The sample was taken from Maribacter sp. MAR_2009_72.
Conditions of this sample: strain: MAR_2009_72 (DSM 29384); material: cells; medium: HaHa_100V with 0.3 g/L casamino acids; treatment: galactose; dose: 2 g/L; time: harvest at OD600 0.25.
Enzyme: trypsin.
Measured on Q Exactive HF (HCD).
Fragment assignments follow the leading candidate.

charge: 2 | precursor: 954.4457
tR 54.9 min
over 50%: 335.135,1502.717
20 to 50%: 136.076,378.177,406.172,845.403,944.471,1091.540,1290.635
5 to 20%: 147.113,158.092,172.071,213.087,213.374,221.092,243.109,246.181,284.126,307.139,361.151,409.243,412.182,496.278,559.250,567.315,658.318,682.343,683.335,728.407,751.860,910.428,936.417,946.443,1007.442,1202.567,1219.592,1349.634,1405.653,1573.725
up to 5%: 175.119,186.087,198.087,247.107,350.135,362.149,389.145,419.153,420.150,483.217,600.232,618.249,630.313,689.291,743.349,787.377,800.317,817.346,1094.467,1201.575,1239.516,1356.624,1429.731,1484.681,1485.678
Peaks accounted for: imm(Y) 136.08, y1 147.11, int NA-28 158.09, int GN 172.07, int NA 186.09, int PD 213.09, b2 221.09, int GNA 243.11, y2 246.18, int APD 284.13, a3 307.14, b3 335.14, int YDA 350.14, a4 378.18, b4-17 389.15, b4 406.17, y3 409.24, int PDAQ 412.18, y4 496.28, int PDAQF 559.25, y5 567.32, b6 618.25, int PDAQFV 658.32, y6 682.34, b7 689.29, y13-17^2 743.35, y13^2 751.86, y14^2 787.38, b8-17 800.32, b8 817.35, y7 845.40, y8 944.47, y9 1091.54, y10-18 1201.58, y10-17 1202.57, y10 1219.59, y11 1290.64, y12 1405.65, y13-17 1485.68, y13 1502.72
Shortlist:
* YGNAPDAQFVYDASYVK [high, 99%]
Molecular formula: C88H122N20O28
Theoretical neutral mass: 1906.8737 Da
Mass error: +1.6 ppm
Cleavages seen: 15 of 16
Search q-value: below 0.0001
Residues the ladder does not order: Y1-G2